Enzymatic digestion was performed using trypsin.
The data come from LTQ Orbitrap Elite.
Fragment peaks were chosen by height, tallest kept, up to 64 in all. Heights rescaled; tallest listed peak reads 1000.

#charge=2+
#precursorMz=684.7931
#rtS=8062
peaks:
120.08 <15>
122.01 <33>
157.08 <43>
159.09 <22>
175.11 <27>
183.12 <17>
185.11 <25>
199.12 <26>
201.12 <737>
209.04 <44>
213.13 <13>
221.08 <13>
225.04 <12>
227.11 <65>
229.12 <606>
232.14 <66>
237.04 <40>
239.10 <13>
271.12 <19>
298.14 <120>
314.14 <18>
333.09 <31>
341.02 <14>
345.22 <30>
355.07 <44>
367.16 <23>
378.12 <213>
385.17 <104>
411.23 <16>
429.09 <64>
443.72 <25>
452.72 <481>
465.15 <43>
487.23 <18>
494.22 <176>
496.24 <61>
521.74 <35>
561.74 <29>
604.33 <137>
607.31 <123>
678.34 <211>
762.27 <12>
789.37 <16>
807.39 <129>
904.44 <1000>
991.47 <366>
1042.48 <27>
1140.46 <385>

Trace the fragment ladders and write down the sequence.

Neutral precursor mass: 1367.572 Da, from m/z 684.7931 at charge 2+.

The y series goes from the C-terminus, and its starting value is water plus a proton (19.018):
y2 232.14: +213.12 = a gap consistent with G + R, or N + V
y3 345.22: +113.08 = L/I
y4 494.22: +149.00 = C(+45.99)
y5 607.31: +113.09 = L/I
y6 678.34: +71.03 = A
y7 807.39: +129.05 = E
y8 904.44: +97.05 = P
y9 991.47: +87.03 = S
y10 1140.46: +148.99 = C(+45.99)
Mass difference, last y ion to MH+: 228.12 = a gap consistent with D + L/I, or E + V

From the N-terminus, the b series, with one proton (1.007) as its origin:
b2 229.12: +228.11 = a gap consistent with D + L/I, or E + V, or M + P
b3 378.12: +149.00 = C(+45.99)
b4 465.15: +87.03 = S
b 762.27: +297.12 = an unread stretch

Result: [228.11]C[Methylthio]SPEALC[Methylthio]L[213.12], incomplete where a mass is shown. L is written for L/I.

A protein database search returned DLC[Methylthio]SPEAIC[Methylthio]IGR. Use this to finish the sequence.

228.11: DL, 228.111 by calculation
213.12: GR, 213.123 by calculation
The peptide's calculated mass is 1367.571 Da.

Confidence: 99%
Matched peaks:
  904.44 y(8)
  201.12 a(2)
  229.12 b(2)
  452.72 y(8)++
  1140.46 y(10)
  991.47 y(9)
  378.12 b(3)
  678.34 y(6)
  494.22 y(4)
  807.39 y(7)
  607.31 y(5)
  298.14 internal-PEA
  385.17 internal-SPEA
  232.14 y(2)
  496.24 y(9)++
  209.04 internal-C[Methylthio]S-CO
  465.15 b(4)
  237.04 internal-C[Methylthio]S
  345.22 y(3)
  443.72 y(8)-H2O++
  487.23 y(9)-H2O++
  314.14 internal-SPE
  411.23 internal-PEAI
  789.37 y(7)-H2O
  762.27 b(7)